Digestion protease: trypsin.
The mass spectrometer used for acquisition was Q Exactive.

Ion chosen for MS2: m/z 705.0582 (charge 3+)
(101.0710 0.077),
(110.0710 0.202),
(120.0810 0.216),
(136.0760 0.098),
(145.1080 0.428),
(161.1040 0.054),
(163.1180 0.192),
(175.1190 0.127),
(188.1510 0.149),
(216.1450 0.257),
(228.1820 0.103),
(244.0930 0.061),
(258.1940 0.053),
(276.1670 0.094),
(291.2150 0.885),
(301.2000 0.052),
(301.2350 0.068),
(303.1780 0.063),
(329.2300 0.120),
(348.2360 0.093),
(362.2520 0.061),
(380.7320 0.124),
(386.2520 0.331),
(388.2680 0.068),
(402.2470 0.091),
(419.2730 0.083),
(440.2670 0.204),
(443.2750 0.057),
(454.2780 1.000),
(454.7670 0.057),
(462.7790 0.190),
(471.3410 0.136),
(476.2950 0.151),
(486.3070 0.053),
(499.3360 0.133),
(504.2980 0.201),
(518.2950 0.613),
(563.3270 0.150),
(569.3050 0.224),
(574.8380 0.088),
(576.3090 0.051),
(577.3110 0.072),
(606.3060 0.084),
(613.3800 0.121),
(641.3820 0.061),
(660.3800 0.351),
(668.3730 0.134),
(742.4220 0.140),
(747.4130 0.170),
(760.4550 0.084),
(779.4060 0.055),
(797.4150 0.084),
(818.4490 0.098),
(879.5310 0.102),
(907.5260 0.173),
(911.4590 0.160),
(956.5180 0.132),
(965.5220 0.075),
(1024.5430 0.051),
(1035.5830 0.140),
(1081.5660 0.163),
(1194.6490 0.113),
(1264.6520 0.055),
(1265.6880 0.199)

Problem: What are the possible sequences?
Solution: {"[iTRAQ4plex]-K[iTRAQ4plex]QASGFQLFASPSGQK[iTRAQ4plex]": 0.90}

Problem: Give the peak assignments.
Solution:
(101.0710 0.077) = imm. Q,
(110.0710 0.202) = unknown,
(120.0810 0.216) = imm. F,
(136.0760 0.098) = unknown,
(145.1080 0.428) = intact tag,
(161.1040 0.054) = unknown,
(163.1180 0.192) = unknown,
(175.1190 0.127) = unknown,
(188.1510 0.149) = unknown,
(216.1450 0.257) = unknown,
(228.1820 0.103) = unknown,
(244.0930 0.061) = unknown,
(258.1940 0.053) = unknown,
(276.1670 0.094) = unknown,
(291.2150 0.885) = y1,
(301.2000 0.052) = unknown,
(301.2350 0.068) = unknown,
(303.1780 0.063) = unknown,
(329.2300 0.120) = unknown,
(348.2360 0.093) = unknown,
(362.2520 0.061) = unknown,
(380.7320 0.124) = b5²⁺,
(386.2520 0.331) = unknown,
(388.2680 0.068) = unknown,
(402.2470 0.091) = y2-NH3,
(419.2730 0.083) = y2,
(440.2670 0.204) = unknown,
(443.2750 0.057) = unknown,
(454.2780 1.000) = unknown,
(454.7670 0.057) = unknown,
(462.7790 0.190) = unknown,
(471.3410 0.136) = unknown,
(476.2950 0.151) = y3,
(486.3070 0.053) = unknown,
(499.3360 0.133) = unknown,
(504.2980 0.201) = unknown,
(518.2950 0.613) = b7²⁺,
(563.3270 0.150) = y4,
(569.3050 0.224) = unknown,
(574.8380 0.088) = b8²⁺,
(576.3090 0.051) = unknown,
(577.3110 0.072) = unknown,
(606.3060 0.084) = unknown,
(613.3800 0.121) = unknown,
(641.3820 0.061) = unknown,
(660.3800 0.351) = y5,
(668.3730 0.134) = unknown,
(742.4220 0.140) = unknown,
(747.4130 0.170) = y6,
(760.4550 0.084) = b5,
(779.4060 0.055) = unknown,
(797.4150 0.084) = unknown,
(818.4490 0.098) = y7,
(879.5310 0.102) = a6,
(907.5260 0.173) = b6,
(911.4590 0.160) = unknown,
(956.5180 0.132) = unknown,
(965.5220 0.075) = y8,
(1024.5430 0.051) = unknown,
(1035.5830 0.140) = b7,
(1081.5660 0.163) = unknown,
(1194.6490 0.113) = unknown,
(1264.6520 0.055) = unknown,
(1265.6880 0.199) = unknown

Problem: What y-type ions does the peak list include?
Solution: y1, y2, y3, y4, y5, y6, y7 and y8.